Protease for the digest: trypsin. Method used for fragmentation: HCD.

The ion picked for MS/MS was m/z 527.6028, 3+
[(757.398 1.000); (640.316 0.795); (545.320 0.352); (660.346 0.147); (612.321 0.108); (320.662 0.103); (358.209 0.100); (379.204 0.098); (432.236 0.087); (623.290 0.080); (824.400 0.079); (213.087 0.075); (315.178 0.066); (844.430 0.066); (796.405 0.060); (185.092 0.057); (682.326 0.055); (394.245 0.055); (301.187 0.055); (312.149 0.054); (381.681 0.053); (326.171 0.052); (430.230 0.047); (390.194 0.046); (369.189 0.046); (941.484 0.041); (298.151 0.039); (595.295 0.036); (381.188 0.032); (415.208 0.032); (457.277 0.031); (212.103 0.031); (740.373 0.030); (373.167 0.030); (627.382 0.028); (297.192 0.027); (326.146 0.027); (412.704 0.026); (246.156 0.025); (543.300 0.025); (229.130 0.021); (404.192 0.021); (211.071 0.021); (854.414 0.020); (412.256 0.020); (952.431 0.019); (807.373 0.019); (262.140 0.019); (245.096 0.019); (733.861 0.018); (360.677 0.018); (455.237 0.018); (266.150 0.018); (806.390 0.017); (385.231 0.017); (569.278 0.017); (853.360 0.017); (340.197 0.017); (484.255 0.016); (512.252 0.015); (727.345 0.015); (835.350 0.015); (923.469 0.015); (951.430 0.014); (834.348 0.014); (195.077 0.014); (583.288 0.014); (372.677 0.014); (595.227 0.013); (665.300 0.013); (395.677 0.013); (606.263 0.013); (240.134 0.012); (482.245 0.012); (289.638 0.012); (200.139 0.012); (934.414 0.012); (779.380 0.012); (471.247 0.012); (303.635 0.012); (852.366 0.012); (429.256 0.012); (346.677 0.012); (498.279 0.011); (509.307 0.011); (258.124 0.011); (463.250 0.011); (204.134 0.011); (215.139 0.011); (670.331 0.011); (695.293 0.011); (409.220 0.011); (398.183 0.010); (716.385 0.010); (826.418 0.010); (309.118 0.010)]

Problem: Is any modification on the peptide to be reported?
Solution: No, nothing to report.

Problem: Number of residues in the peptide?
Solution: It contains 14 residues.

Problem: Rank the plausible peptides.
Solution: ASRPNNPSPDIWAR (0.99)

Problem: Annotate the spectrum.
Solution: [(185.092, "int PS"), (212.103, "int PN"), (213.087, "int PD"), (229.130, "y2-NH3"), (246.156, "y2"), (258.124, "int WA"), (298.151, "b3-NH3"), (312.149, "b6-NH3++"), (315.178, "b3"), (320.662, "b6++"), (326.146, "int PNN"), (326.171, "int PDI"), (360.677, "b7-NH3++"), (369.189, "b7++"), (379.204, "y6++"), (404.192, "b8-NH3++"), (412.704, "b8++"), (415.208, "y3-NH3"), (432.236, "y3"), (455.237, "int SRPN"), (471.247, "y8++"), (482.245, "int RPNN"), (512.252, "int PDIW"), (545.320, "y4"), (583.288, "int PDIWA"), (612.321, "a6"), (623.290, "b6-NH3"), (640.316, "b6"), (660.346, "y5"), (740.373, "y6-NH3"), (757.398, "y6"), (796.405, "a8"), (806.390, "b8-H2O"), (807.373, "b8-NH3"), (824.400, "b8"), (826.418, "y7-H2O"), (844.430, "y7"), (923.469, "y8-H2O"), (941.484, "y8")]
Apparently also in the isolation window: EKPM[+15.9949]YGEVVAVGPGK [z=3] - y2 204.134, y3 301.187, y4 358.209, y5 457.277, y7 627.382, b5 665.300